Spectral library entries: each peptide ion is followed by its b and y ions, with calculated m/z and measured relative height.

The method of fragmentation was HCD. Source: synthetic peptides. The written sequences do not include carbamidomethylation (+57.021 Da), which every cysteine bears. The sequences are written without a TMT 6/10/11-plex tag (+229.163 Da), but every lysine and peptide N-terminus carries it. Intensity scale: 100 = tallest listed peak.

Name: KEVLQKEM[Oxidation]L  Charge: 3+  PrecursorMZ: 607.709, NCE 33
1. 132.10|2 [y1]
2. 279.14|6 [y2]
3. 294.22|16 [b1²⁺]
4. 358.74|95 [b2²⁺]
5. 408.27|100 [b3²⁺]
6. 464.82|80 [b4²⁺]
7. 528.84|53 [b5²⁺]
8. 553.33|2 [y7²⁺]
9. 707.47|14 [b6²⁺]
10. 716.47|6 [b2]
11. 765.44|14 [y4]
12. 771.99|12 [b7²⁺]
13. 815.54|6 [b3]
14. 893.50|13 [y5]
15. 928.62|6 [b4]
16. 1006.58|12 [y6]
17. 1105.65|5 [y7]
18. 1234.69|5 [y8]

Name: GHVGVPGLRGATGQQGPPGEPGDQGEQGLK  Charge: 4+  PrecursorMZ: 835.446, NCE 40
1. 287.19|14 [b1]
2. 290.67|15 [b4²⁺]
3. 340.21|9 [b5²⁺]
4. 376.28|82 [y1]
5. 417.25|1 [b7²⁺]
6. 424.25|44 [b2]
7. 489.36|27 [y2]
8. 506.29|3 [b14³⁺]
9. 523.32|27 [b3]
10. 546.38|89 [y3]
11. 548.98|2 [b15³⁺]
12. 551.84|6 [b9²⁺]
13. 567.98|8 [b16³⁺]
14. 580.34|50 [b4]
15. 615.87|3 [b11²⁺]
16. 629.34|31 [y10²⁺]
17. 666.39|5 [b12²⁺]
18. 674.44|44 [y4]
19. 679.41|57 [b5]
20. 694.90|13 [b13²⁺]
21. 758.93|54 [b14²⁺]
22. 770.89|1 [y13²⁺]
23. 803.48|15 [y5]
24. 819.42|8 [y14²⁺]
25. 822.96|53 [b15²⁺]
26. 833.48|3 [b7]
27. 851.47|100 [b16²⁺]
28. 860.50|39 [y6]
29. 900.00|13 [b17²⁺]
30. 946.57|3 [b8]
31. 948.52|4 [b18²⁺]
32. 977.03|16 [b19²⁺]
33. 988.56|13 [y7]
34. 1041.56|41 [b20²⁺]
35. 1103.59|6 [y8]
36. 1118.59|2 [b22²⁺]
37. 1160.61|8 [y9]
38. 1176.11|6 [b23²⁺]
39. 1240.14|1 [b24²⁺]
40. 1257.66|44 [y10]
41. 1386.71|2 [y11]
42. 1388.80|2 [b13]
43. 1443.73|2 [y12]
44. 1516.85|5 [b14]
45. 1540.78|4 [y13]
46. 1644.91|2 [b15]
47. 1701.93|3 [b16]

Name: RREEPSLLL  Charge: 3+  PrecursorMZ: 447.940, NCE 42
1. 132.10|36 [y1]
2. 245.19|8 [y2]
3. 271.69|29 [b2²⁺]
4. 336.21|12 [b3²⁺]
5. 386.27|3 [b1]
6. 400.73|55 [b4²⁺]
7. 449.26|19 [b5²⁺]
8. 478.77|100 [y8²⁺]
9. 492.77|72 [b6²⁺]
10. 542.37|3 [b2]
11. 549.32|14 [b7²⁺]
12. 897.51|2 [b5]
13. 984.54|3 [b6]

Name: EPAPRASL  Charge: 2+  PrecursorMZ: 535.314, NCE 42
1. 132.10|6 [y1]
2. 219.13|13 [y2]
3. 359.21|64 [b1]
4. 390.73|23 [b5²⁺]
5. 426.25|5 [b6²⁺]
6. 456.27|10 [b2]
7. 469.77|9 [b7²⁺]
8. 527.30|69 [b3]
9. 543.32|12 [y5]
10. 614.36|4 [y6]
11. 711.41|100 [y7]

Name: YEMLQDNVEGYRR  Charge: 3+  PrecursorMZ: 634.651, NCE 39
1. 175.12|56 [y1]
2. 247.65|1 [y3²⁺]
3. 276.16|36 [y4²⁺]
4. 331.22|3 [y2]
5. 340.68|5 [y5²⁺]
6. 390.21|10 [y6²⁺]
7. 393.23|20 [b1]
8. 447.23|72 [y7²⁺]
9. 494.28|11 [y3]
10. 504.75|4 [y8²⁺]
11. 522.28|78 [b2]
12. 551.30|16 [y4]
13. 568.78|3 [y9²⁺]
14. 625.32|17 [y10²⁺]
15. 653.32|100 [b3]
16. 680.35|12 [y5]
17. 690.84|10 [y11²⁺]
18. 755.36|5 [y12²⁺]
19. 766.40|45 [b4]
20. 779.42|4 [y6]
21. 893.46|9 [y7]
22. 894.46|11 [b5]
23. 1008.49|3 [y8]
24. 1009.49|24 [b6]
25. 1123.53|7 [b7]

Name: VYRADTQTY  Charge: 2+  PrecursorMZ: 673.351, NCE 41
1. 182.08|29 [y1]
2. 283.13|12 [y2]
3. 329.24|41 [b1]
4. 360.22|4 [b4²⁺]
5. 417.74|100 [b5²⁺]
6. 468.26|10 [b6²⁺]
7. 492.30|25 [b2]
8. 532.29|10 [b7²⁺]
9. 582.81|4 [b8²⁺]
10. 719.44|4 [b4]
11. 834.47|16 [b5]
12. 935.51|8 [b6]
13. 1017.46|10 [y8]
14. 1063.57|5 [b7]

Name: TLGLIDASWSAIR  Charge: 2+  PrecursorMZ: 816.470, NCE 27
1. 175.12|25 [y1]
2. 288.20|3 [y2]
3. 331.22|31 [b1]
4. 444.30|33 [b2]
5. 446.27|7 [y4]
6. 501.32|14 [b3]
7. 614.41|19 [b4]
8. 719.38|5 [y6]
9. 727.49|18 [b5]
10. 790.42|100 [y7]
11. 842.52|93 [b6]
12. 905.45|13 [y8]
13. 913.56|8 [b7]
14. 1000.59|8 [b8]
15. 1018.53|17 [y9]
16. 1131.62|4 [y10]
17. 1188.64|22 [y11]
18. 1273.70|4 [b10]
19. 1301.72|14 [y12]
20. 1344.74|4 [b11]
21. 1457.82|6 [b12]

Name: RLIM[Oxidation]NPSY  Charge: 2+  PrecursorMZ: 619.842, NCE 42
1. 182.08|55 [y1]
2. 269.11|77 [y2]
3. 366.17|100 [y3]
4. 380.24|35 [b4²⁺]
5. 386.27|87 [b1]
6. 437.26|45 [b5²⁺]
7. 485.79|23 [b6²⁺]
8. 499.36|45 [b2]
9. 529.30|10 [b7²⁺]
10. 612.44|77 [b3]
11. 759.47|19 [b4]
12. 873.52|55 [b5]

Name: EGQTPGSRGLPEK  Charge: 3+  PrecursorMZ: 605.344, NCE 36
1. 301.69|39 [y3²⁺]
2. 358.23|1 [y4²⁺]
3. 359.21|25 [b1]
4. 376.28|35 [y1]
5. 416.23|7 [b2]
6. 464.79|3 [y6²⁺]
7. 505.32|10 [y2]
8. 521.78|32 [b8²⁺]
9. 536.82|2 [y8²⁺]
10. 544.29|22 [b3]
11. 550.29|9 [b9²⁺]
12. 585.35|32 [y9²⁺]
13. 602.37|100 [y3]
14. 606.83|12 [b10²⁺]
15. 635.87|10 [y10²⁺]
16. 645.34|51 [b4]
17. 655.36|2 [b11²⁺]
18. 699.90|4 [y11²⁺]
19. 715.46|8 [y4]
20. 719.88|20 [b12²⁺]
21. 728.41|46 [y12²⁺]
22. 772.48|30 [y5]
23. 799.41|8 [b6]
24. 886.45|7 [b7]
25. 1042.55|1 [b8]
26. 1099.57|1 [b9]
27. 1169.68|4 [y9]
28. 1212.65|2 [b10]

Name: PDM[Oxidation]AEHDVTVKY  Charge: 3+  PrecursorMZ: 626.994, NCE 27
1. 182.08|3 [y1]
2. 442.25|7 [b2]
3. 463.72|19 [b6²⁺]
4. 521.23|100 [b7²⁺]
5. 539.34|33 [y2]
6. 545.81|16 [y7²⁺]
7. 570.76|46 [b8²⁺]
8. 589.29|8 [b3]
9. 638.41|30 [y3]
10. 660.32|6 [b4]
11. 670.82|5 [b10²⁺]
12. 719.37|6 [y10²⁺]
13. 739.46|68 [y4]
14. 789.37|22 [b5]
15. 838.52|29 [y5]
16. 926.42|1 [b6]
17. 953.55|28 [y6]
18. 1090.61|3 [y7]

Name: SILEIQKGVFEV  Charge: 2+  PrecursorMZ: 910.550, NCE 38
1. 317.20|73 [b1]
2. 430.29|64 [b2]
3. 543.37|50 [b3]
4. 635.91|48 [b7²⁺]
5. 664.42|94 [b8²⁺]
6. 672.41|100 [b4]
7. 713.96|70 [b9²⁺]
8. 785.50|40 [b5]
9. 787.49|47 [b10²⁺]
10. 852.01|57 [b11²⁺]
11. 907.55|27 [y6]
12. 913.56|32 [b6]
13. 1035.60|18 [y7]
14. 1148.69|21 [y8]
15. 1270.81|7 [b7]
16. 1277.73|15 [y9]
17. 1327.83|4 [b8]
18. 1390.81|16 [y10]
19. 1503.90|6 [y11]

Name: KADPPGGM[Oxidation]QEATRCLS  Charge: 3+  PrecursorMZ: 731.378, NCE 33
1. 387.25|100 [b3²⁺]
2. 435.78|2 [b4²⁺]
3. 773.49|4 [b3]
4. 1419.64|6 [y13]

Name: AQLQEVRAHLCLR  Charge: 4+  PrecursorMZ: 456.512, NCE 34
1. 175.12|16 [y1]
2. 281.16|5 [y4²⁺]
3. 288.20|8 [y2]
4. 301.21|29 [b1]
5. 342.20|9 [y8³⁺]
6. 349.69|3 [y5²⁺]
7. 385.21|4 [y6²⁺]
8. 421.58|2 [b9³⁺]
9. 427.90|2 [y10³⁺]
10. 429.27|100 [b2]
11. 448.23|37 [y3]
12. 512.62|2 [b11³⁺]
13. 512.80|38 [y8²⁺]
14. 527.81|9 [b7²⁺]
15. 542.35|25 [b3]
16. 563.33|10 [b8²⁺]
17. 577.32|71 [y9²⁺]
18. 631.86|20 [b9²⁺]
19. 641.35|49 [y10²⁺]
20. 670.41|2 [b4]
21. 697.89|8 [y11²⁺]
22. 698.38|8 [y5]
23. 769.41|5 [y6]
24. 799.45|3 [b5]

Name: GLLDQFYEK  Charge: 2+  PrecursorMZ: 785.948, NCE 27
1. 287.19|10 [b1]
2. 376.28|42 [y1]
3. 400.28|27 [b2]
4. 505.32|13 [y2]
5. 513.36|28 [b3]
6. 628.39|100 [b4]
7. 668.38|17 [y3]
8. 756.45|18 [b5]
9. 815.45|17 [y4]
10. 903.51|12 [b6]
11. 943.51|51 [y5]
12. 1058.54|15 [y6]
13. 1066.58|6 [b7]
14. 1171.62|10 [y7]
15. 1195.62|12 [b8]